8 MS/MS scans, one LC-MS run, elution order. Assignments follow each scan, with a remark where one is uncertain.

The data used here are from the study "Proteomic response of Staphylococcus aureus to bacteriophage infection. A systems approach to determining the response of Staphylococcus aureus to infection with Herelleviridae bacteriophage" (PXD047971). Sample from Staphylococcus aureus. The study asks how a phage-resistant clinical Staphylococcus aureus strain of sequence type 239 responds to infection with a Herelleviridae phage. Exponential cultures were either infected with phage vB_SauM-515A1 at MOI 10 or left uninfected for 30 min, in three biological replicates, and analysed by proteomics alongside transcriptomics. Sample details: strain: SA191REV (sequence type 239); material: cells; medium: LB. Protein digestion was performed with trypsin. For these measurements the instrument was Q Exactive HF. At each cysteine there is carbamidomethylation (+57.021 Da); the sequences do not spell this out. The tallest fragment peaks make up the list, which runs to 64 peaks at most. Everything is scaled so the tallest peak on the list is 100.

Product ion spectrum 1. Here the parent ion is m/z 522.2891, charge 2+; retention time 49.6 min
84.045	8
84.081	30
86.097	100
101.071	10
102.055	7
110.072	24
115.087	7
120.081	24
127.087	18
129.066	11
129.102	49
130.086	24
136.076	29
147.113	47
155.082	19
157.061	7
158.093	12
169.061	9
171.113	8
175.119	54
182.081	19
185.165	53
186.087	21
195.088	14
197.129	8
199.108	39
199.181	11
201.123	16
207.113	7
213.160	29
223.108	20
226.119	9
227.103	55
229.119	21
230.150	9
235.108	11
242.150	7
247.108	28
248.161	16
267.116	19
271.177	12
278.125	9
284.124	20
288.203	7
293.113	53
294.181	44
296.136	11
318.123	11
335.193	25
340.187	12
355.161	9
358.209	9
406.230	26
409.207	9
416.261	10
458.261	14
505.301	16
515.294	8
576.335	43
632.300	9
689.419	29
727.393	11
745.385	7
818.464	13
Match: AGPEIAVASTK (0.99)
Error: -2.1 ppm
Peak annotations:
84.045	8	E-H2O immonium
84.081	30	K-NH3 immonium
86.097	100	L/I immonium
101.071	10	a2
102.055	7	E immonium
110.072	24	unassigned
115.087	7	unassigned
120.081	24	unassigned
127.087	18	unassigned
129.066	11	b2
129.102	49	y1-H2O
130.086	24	y1-NH3
136.076	29	unassigned
147.113	47	y1
155.082	19	unassigned
157.061	7	unassigned
158.093	12	unassigned
169.061	9	unassigned
171.113	8	unassigned
175.119	54	unassigned
182.081	19	unassigned
185.165	53	unassigned
186.087	21	unassigned
195.088	14	unassigned
197.129	8	unassigned
199.108	39	unassigned
199.181	11	unassigned
201.123	16	unassigned
207.113	7	unassigned
213.160	29	unassigned
223.108	20	unassigned
226.119	9	b3
227.103	55	unassigned
229.119	21	unassigned
230.150	9	y2-H2O
235.108	11	unassigned
242.150	7	internal-AVA
247.108	28	unassigned
248.161	16	y2
267.116	19	unassigned
271.177	12	unassigned
278.125	9	unassigned
284.124	20	internal-GPE
288.203	7	unassigned
293.113	53	unassigned
294.181	44	unassigned
296.136	11	unassigned
318.123	11	unassigned
335.193	25	y3
340.187	12	internal-PEI
355.161	9	b4
358.209	9	unassigned
406.230	26	y4
409.207	9	unassigned
416.261	10	unassigned
458.261	14	y9++
505.301	16	y5
515.294	8	unassigned
576.335	43	y6
632.300	9	unassigned
689.419	29	y7
727.393	11	unassigned
745.385	7	unassigned
818.464	13	y8

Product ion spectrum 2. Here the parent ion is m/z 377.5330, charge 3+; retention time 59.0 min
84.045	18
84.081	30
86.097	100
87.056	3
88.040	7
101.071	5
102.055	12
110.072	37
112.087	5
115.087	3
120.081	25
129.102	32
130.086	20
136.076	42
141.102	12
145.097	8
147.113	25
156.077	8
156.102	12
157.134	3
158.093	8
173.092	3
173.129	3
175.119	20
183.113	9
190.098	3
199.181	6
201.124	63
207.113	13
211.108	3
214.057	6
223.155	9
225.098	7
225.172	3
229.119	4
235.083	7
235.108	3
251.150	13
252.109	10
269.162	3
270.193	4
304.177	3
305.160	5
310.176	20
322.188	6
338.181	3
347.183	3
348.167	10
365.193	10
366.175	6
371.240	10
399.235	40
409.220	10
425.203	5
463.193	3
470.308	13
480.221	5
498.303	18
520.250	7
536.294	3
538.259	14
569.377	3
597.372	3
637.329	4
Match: DIINHLN[Deamidated]YK (0.65)
Peak annotations:
84.045	18	unassigned
84.081	30	K-NH3 immonium
86.097	100	L/I immonium
87.056	3	N immonium
88.040	7	a1
101.071	5	unassigned
102.055	12	unassigned
110.072	37	H immonium
112.087	5	unassigned
115.087	3	unassigned
120.081	25	unassigned
129.102	32	y1-H2O
130.086	20	y1-NH3
136.076	42	Y immonium
141.102	12	unassigned
145.097	8	unassigned
147.113	25	y1
156.077	8	unassigned
156.102	12	unassigned
157.134	3	unassigned
158.093	8	unassigned
173.092	3	unassigned
173.129	3	unassigned
175.119	20	unassigned
183.113	9	unassigned
190.098	3	unassigned
199.181	6	unassigned
201.124	63	a2
207.113	13	unassigned
211.108	3	b2-H2O
214.057	6	unassigned
223.155	9	internal-HL-CO
225.098	7	unassigned
225.172	3	unassigned
229.119	4	b2
235.083	7	unassigned
235.108	3	unassigned
251.150	13	internal-HL
252.109	10	internal-NH
269.162	3	unassigned
270.193	4	unassigned
304.177	3	unassigned
305.160	5	unassigned
310.176	20	y2
322.188	6	unassigned
338.181	3	y5++
347.183	3	unassigned
348.167	10	unassigned
365.193	10	internal-INH
366.175	6	internal-HLN[Deamidated]
371.240	10	unassigned
399.235	40	unassigned
409.220	10	unassigned
425.203	5	y3
463.193	3	unassigned
470.308	13	unassigned
480.221	5	internal-NHLN[Deamidated]
498.303	18	unassigned
520.250	7	unassigned
536.294	3	unassigned
538.259	14	unassigned
569.377	3	unassigned
597.372	3	unassigned
637.329	4	unassigned

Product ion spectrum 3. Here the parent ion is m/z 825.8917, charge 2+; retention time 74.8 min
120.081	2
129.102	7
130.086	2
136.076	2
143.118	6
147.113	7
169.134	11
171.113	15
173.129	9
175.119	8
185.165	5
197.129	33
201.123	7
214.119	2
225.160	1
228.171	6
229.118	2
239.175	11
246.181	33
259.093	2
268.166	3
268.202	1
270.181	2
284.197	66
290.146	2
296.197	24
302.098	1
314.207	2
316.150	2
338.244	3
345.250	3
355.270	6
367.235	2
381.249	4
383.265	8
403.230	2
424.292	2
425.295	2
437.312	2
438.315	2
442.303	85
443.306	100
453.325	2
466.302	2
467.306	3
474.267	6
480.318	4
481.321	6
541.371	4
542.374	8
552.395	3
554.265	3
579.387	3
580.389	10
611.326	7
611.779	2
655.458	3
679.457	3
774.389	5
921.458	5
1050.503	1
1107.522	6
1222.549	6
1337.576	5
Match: LSIDN[Deamidated]GEFYHAIDR (0.99)
Error: +0.2 ppm
Peak annotations:
120.081	2	F immonium
129.102	7	unassigned
130.086	2	unassigned
136.076	2	Y immonium
143.118	6	unassigned
147.113	7	unassigned
169.134	11	unassigned
171.113	15	unassigned
173.129	9	a2
175.119	8	y1
185.165	5	unassigned
197.129	33	unassigned
201.123	7	b2
214.119	2	unassigned
225.160	1	unassigned
228.171	6	unassigned
229.118	2	unassigned
239.175	11	unassigned
246.181	33	unassigned
259.093	2	unassigned
268.166	3	unassigned
268.202	1	unassigned
270.181	2	unassigned
284.197	66	unassigned
290.146	2	y2
296.197	24	b3-H2O
302.098	1	unassigned
314.207	2	b3
316.150	2	unassigned
338.244	3	unassigned
345.250	3	unassigned
355.270	6	unassigned
367.235	2	unassigned
381.249	4	unassigned
383.265	8	unassigned
403.230	2	y3
424.292	2	unassigned
425.295	2	unassigned
437.312	2	unassigned
438.315	2	unassigned
442.303	85	unassigned
443.306	100	unassigned
453.325	2	unassigned
466.302	2	unassigned
467.306	3	unassigned
474.267	6	y4
480.318	4	unassigned
481.321	6	unassigned
541.371	4	unassigned
542.374	8	unassigned
552.395	3	unassigned
554.265	3	y9++
579.387	3	unassigned
580.389	10	unassigned
611.326	7	y5
611.779	2	y10++
655.458	3	unassigned
679.457	3	unassigned
774.389	5	y6
921.458	5	y7
1050.503	1	y8
1107.522	6	y9
1222.549	6	y10
1337.576	5	y11

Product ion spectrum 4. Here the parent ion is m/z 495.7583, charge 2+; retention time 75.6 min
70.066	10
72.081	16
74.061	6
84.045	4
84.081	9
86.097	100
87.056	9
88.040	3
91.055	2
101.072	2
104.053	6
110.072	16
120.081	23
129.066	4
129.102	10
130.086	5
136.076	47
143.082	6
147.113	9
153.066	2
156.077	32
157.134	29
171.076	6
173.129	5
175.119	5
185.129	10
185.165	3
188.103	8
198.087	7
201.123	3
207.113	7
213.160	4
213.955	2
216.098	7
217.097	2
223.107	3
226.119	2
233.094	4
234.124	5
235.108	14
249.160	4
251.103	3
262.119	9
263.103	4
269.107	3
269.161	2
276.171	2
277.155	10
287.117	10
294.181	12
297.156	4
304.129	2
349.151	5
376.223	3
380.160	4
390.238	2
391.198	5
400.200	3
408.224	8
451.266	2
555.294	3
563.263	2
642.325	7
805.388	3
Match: NTVLYLMH (0.75)
Peak annotations:
70.066	10	unassigned
72.081	16	V immonium
74.061	6	T immonium
84.045	4	unassigned
84.081	9	unassigned
86.097	100	L/I immonium
87.056	9	a1
88.040	3	unassigned
91.055	2	unassigned
101.072	2	unassigned
104.053	6	M immonium
110.072	16	H immonium
120.081	23	unassigned
129.066	4	unassigned
129.102	10	unassigned
130.086	5	unassigned
136.076	47	Y immonium
143.082	6	unassigned
147.113	9	unassigned
153.066	2	unassigned
156.077	32	y1
157.134	29	unassigned
171.076	6	unassigned
173.129	5	internal-TV-CO
175.119	5	unassigned
185.129	10	unassigned
185.165	3	internal-VL-CO
188.103	8	a2
198.087	7	b2-H2O
201.123	3	internal-TV
207.113	7	unassigned
213.160	4	internal-VL
213.955	2	unassigned
216.098	7	b2
217.097	2	unassigned
223.107	3	unassigned
226.119	2	unassigned
233.094	4	unassigned
234.124	5	unassigned
235.108	14	unassigned
249.160	4	internal-LY-CO
251.103	3	unassigned
262.119	9	unassigned
263.103	4	unassigned
269.107	3	y2-H2O
269.161	2	unassigned
276.171	2	unassigned
277.155	10	internal-LY
287.117	10	y2
294.181	12	unassigned
297.156	4	b3-H2O
304.129	2	unassigned
349.151	5	unassigned
376.223	3	internal-VLY
380.160	4	unassigned
390.238	2	internal-LYL
391.198	5	unassigned
400.200	3	y3
408.224	8	unassigned
451.266	2	unassigned
555.294	3	unassigned
563.263	2	y4
642.325	7	unassigned
805.388	3	unassigned

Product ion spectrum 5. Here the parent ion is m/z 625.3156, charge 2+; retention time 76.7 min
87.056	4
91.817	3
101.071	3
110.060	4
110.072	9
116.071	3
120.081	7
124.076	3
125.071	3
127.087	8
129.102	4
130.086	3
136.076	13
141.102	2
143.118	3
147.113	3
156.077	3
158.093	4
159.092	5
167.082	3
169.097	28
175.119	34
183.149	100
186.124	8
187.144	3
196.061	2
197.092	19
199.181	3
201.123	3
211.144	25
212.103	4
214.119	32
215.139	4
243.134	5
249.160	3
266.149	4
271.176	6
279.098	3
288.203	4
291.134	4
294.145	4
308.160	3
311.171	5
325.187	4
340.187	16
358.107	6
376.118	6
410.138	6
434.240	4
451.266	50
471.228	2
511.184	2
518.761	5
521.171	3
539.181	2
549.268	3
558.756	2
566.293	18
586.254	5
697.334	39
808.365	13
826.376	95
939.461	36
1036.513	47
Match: VNPIEMDYIR (0.99)
Error: -0.5 ppm
Peak annotations:
87.056	4	N immonium
91.817	3	unassigned
101.071	3	unassigned
110.060	4	unassigned
110.072	9	unassigned
116.071	3	unassigned
120.081	7	unassigned
124.076	3	unassigned
125.071	3	unassigned
127.087	8	unassigned
129.102	4	unassigned
130.086	3	unassigned
136.076	13	Y immonium
141.102	2	unassigned
143.118	3	unassigned
147.113	3	unassigned
156.077	3	unassigned
158.093	4	y1-NH3
159.092	5	unassigned
167.082	3	unassigned
169.097	28	unassigned
175.119	34	y1
183.149	100	internal-PI-CO
186.124	8	a2
187.144	3	unassigned
196.061	2	unassigned
197.092	19	b2-NH3
199.181	3	unassigned
201.123	3	unassigned
211.144	25	internal-PI
212.103	4	internal-NP
214.119	32	b2
215.139	4	internal-IE-CO
243.134	5	internal-IE
249.160	3	unassigned
266.149	4	unassigned
271.176	6	y2-NH3
279.098	3	internal-DY
288.203	4	y2
291.134	4	unassigned
294.145	4	b3-NH3
308.160	3	unassigned
311.171	5	b3
325.187	4	internal-NPI
340.187	16	internal-PIE
358.107	6	internal-EMD-H2O
376.118	6	internal-EMD
410.138	6	internal-MDY
434.240	4	y3-NH3
451.266	50	y3
471.228	2	internal-PIEM
511.184	2	unassigned
518.761	5	y8++
521.171	3	unassigned
539.181	2	internal-EMDY
549.268	3	y4-NH3
558.756	2	unassigned
566.293	18	y4
586.254	5	internal-PIEMD
697.334	39	y5
808.365	13	y6-H2O
826.376	95	y6
939.461	36	y7
1036.513	47	y8

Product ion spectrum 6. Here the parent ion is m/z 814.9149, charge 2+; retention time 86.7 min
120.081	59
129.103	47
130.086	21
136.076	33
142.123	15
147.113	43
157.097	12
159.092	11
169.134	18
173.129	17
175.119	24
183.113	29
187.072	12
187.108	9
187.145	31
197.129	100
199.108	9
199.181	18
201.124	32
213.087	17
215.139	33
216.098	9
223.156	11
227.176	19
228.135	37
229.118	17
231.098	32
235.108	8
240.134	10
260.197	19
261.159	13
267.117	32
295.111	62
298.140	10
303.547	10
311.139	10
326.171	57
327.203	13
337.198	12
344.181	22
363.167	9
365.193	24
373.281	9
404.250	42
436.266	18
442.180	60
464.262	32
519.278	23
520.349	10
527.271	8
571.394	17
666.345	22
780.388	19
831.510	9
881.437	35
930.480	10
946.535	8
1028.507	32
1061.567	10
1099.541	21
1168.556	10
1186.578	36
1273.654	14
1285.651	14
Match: INQPDN[Deamidated]DTILMVVR (0.70)
Peak annotations:
120.081	59	unassigned
129.103	47	unassigned
130.086	21	unassigned
136.076	33	unassigned
142.123	15	unassigned
147.113	43	unassigned
157.097	12	unassigned
159.092	11	unassigned
169.134	18	unassigned
173.129	17	unassigned
175.119	24	y1
183.113	29	unassigned
187.072	12	unassigned
187.108	9	unassigned
187.145	31	unassigned
197.129	100	unassigned
199.108	9	unassigned
199.181	18	unassigned
201.124	32	unassigned
213.087	17	unassigned
215.139	33	unassigned
216.098	9	unassigned
223.156	11	unassigned
227.176	19	unassigned
228.135	37	b2
229.118	17	unassigned
231.098	32	unassigned
235.108	8	unassigned
240.134	10	unassigned
260.197	19	unassigned
261.159	13	unassigned
267.117	32	unassigned
295.111	62	unassigned
298.140	10	unassigned
303.547	10	unassigned
311.139	10	unassigned
326.171	57	unassigned
327.203	13	unassigned
337.198	12	unassigned
344.181	22	unassigned
363.167	9	unassigned
365.193	24	unassigned
373.281	9	unassigned
404.250	42	unassigned
436.266	18	unassigned
442.180	60	unassigned
464.262	32	unassigned
519.278	23	unassigned
520.349	10	unassigned
527.271	8	unassigned
571.394	17	unassigned
666.345	22	unassigned
780.388	19	unassigned
831.510	9	y7
881.437	35	unassigned
930.480	10	unassigned
946.535	8	y8
1028.507	32	unassigned
1061.567	10	y9
1099.541	21	unassigned
1168.556	10	unassigned
1186.578	36	unassigned
1273.654	14	y11
1285.651	14	unassigned

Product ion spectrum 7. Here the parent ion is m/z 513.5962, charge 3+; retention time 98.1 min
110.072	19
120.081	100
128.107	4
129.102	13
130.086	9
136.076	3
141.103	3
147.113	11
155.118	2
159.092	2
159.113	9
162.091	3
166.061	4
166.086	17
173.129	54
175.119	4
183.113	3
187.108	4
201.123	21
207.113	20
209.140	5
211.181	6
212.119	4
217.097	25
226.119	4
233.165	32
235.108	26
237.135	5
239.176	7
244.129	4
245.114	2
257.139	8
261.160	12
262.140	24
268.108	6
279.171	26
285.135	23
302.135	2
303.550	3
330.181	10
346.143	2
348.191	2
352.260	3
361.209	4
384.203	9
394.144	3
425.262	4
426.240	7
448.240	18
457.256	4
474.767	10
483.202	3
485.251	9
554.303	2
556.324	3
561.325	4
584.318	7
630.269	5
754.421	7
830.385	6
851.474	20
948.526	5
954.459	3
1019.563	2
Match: SIFHVMDFISVDK as its M+1 isotope (0.99)
Peak annotations:
110.072	19	H immonium
120.081	100	F immonium
128.107	4	unassigned
129.102	13	y1-H2O
130.086	9	y1-NH3
136.076	3	unassigned
141.103	3	unassigned
147.113	11	y1
155.118	2	unassigned
159.092	2	unassigned
159.113	9	internal-SV-CO
162.091	3	unassigned
166.061	4	unassigned
166.086	17	unassigned
173.129	54	a2
175.119	4	unassigned
183.113	3	b2-H2O
187.108	4	internal-SV
201.123	21	b2
207.113	20	unassigned
209.140	5	internal-HV-CO
211.181	6	unassigned
212.119	4	unassigned
217.097	25	unassigned
226.119	4	unassigned
233.165	32	internal-IF-CO
235.108	26	unassigned
237.135	5	internal-HV
239.176	7	unassigned
244.129	4	y2-H2O
245.114	2	y2-NH3
257.139	8	internal-FH-CO
261.160	12	internal-IF
262.140	24	y2
268.108	6	unassigned
279.171	26	unassigned
285.135	23	internal-FH
302.135	2	internal-SVD
303.550	3	unassigned
330.181	10	b3-H2O
346.143	2	internal-VMD
348.191	2	b3
352.260	3	unassigned
361.209	4	y3
384.203	9	internal-FHV
394.144	3	internal-MDF
425.262	4	unassigned
426.240	7	unassigned
448.240	18	y4
457.256	4	a4
474.767	10	unassigned
483.202	3	internal-HVMD
485.251	9	b4
554.303	2	unassigned
556.324	3	a5
561.325	4	y5
584.318	7	b5
630.269	5	unassigned
754.421	7	unassigned
830.385	6	b7
851.474	20	unassigned
948.526	5	unassigned
954.459	3	y8
1019.563	2	unassigned

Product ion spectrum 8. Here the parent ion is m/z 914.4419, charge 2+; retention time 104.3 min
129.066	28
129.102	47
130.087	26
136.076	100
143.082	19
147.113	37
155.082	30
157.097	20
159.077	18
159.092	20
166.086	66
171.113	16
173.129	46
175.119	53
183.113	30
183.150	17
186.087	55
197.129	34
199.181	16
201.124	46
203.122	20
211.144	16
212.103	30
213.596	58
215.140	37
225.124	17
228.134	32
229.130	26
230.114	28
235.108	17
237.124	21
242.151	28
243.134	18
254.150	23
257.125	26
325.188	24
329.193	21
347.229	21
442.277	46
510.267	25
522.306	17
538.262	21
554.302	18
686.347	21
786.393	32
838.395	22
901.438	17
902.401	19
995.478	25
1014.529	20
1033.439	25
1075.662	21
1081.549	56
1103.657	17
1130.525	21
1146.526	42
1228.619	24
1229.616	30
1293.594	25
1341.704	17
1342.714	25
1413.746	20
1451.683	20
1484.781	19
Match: YGTVNTEHMLFIGAGAF (0.85)
Error: +1.7 ppm
Peak annotations:
129.066	28	unassigned
129.102	47	unassigned
130.087	26	unassigned
136.076	100	Y immonium
143.082	19	unassigned
147.113	37	unassigned
155.082	30	unassigned
157.097	20	unassigned
159.077	18	unassigned
159.092	20	unassigned
166.086	66	y1
171.113	16	unassigned
173.129	46	unassigned
175.119	53	unassigned
183.113	30	unassigned
183.150	17	unassigned
186.087	55	unassigned
197.129	34	unassigned
199.181	16	unassigned
201.124	46	unassigned
203.122	20	unassigned
211.144	16	unassigned
212.103	30	unassigned
213.596	58	unassigned
215.140	37	unassigned
225.124	17	unassigned
228.134	32	unassigned
229.130	26	unassigned
230.114	28	unassigned
235.108	17	unassigned
237.124	21	y2
242.151	28	unassigned
243.134	18	unassigned
254.150	23	unassigned
257.125	26	unassigned
325.188	24	unassigned
329.193	21	unassigned
347.229	21	unassigned
442.277	46	unassigned
510.267	25	unassigned
522.306	17	unassigned
538.262	21	unassigned
554.302	18	unassigned
686.347	21	unassigned
786.393	32	unassigned
838.395	22	unassigned
901.438	17	unassigned
902.401	19	b8
995.478	25	unassigned
1014.529	20	unassigned
1033.439	25	b9
1075.662	21	unassigned
1081.549	56	unassigned
1103.657	17	unassigned
1130.525	21	unassigned
1146.526	42	b10
1228.619	24	unassigned
1229.616	30	unassigned
1293.594	25	b11
1341.704	17	unassigned
1342.714	25	unassigned
1413.746	20	unassigned
1451.683	20	unassigned
1484.781	19	unassigned